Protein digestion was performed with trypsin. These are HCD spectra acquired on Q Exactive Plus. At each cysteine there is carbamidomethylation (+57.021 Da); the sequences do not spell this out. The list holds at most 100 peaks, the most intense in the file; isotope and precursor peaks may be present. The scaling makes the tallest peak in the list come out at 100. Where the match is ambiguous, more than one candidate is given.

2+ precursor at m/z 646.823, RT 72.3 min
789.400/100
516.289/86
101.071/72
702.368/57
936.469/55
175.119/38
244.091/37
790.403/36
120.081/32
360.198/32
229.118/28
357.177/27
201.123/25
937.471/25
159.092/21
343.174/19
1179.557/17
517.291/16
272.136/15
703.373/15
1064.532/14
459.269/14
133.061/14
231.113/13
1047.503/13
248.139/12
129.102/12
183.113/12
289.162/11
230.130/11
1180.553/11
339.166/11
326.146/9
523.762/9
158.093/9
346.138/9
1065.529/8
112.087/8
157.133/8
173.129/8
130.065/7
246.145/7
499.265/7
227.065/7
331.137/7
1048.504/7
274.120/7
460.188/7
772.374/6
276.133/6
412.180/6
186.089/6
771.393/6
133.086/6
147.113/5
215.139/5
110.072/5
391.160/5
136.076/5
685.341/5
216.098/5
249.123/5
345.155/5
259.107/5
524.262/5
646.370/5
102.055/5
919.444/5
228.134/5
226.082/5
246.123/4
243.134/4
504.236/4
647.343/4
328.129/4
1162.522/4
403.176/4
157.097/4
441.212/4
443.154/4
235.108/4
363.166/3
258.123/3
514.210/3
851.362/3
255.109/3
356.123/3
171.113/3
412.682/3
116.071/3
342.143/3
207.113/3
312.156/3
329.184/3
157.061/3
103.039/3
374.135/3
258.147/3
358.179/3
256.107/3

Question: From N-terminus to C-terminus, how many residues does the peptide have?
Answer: 11 residues in total.

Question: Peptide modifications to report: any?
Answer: None to report.

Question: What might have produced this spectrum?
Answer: IDQFSWGVANR (0.99)

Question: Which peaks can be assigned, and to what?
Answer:
789.40	y7
516.29	y5
101.07	immonium Q
702.37	y6
936.47	y8
175.12	y1
244.09	internal DQ
790.40	y7 M+1
120.08	immonium F
360.20	y3
229.12	b2
357.18	b3
201.12	a2
937.47	y8 M+1
159.09	immonium W
343.17	y3-NH3
1179.56	y10
517.29	y5 M+1
272.14	y2-NH3
703.37	y6 M+1
1064.53	y9
459.27	y4
1047.50	y9-NH3
248.14	internal QF-CO
129.10	internal GV-CO
289.16	y2
1180.55	y10 M+1
339.17	b3-H2O
523.76	y9-H2O++
158.09	y1-NH3
1065.53	y9 M+1
112.09	immonium R-NH3
499.27	y5-NH3
1048.50	y9-NH3 M+1
274.12	internal SW
772.37	y7-NH3
276.13	internal QF
186.09	internal AN
771.39	y7-H2O
391.16	internal DQF
685.34	y6-NH3
216.10	internal DQ-CO
345.16	internal QFS-H2O
524.26	y9-H2O++ M+1
919.44	y8-NH3
228.13	internal GVA
246.12	internal SW-CO
1162.52	y10-NH3
157.10	internal GV
235.11	internal FS
363.17	internal QFS
171.11	internal VA
207.11	internal FS-CO
329.18	a3
358.18	b3 M+1
256.11	internal SW-H2O

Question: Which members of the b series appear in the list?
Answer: b2 and b3.

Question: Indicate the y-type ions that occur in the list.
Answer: y1, y2, y3, y4, y5, y6, y7, y8, y9 and y10.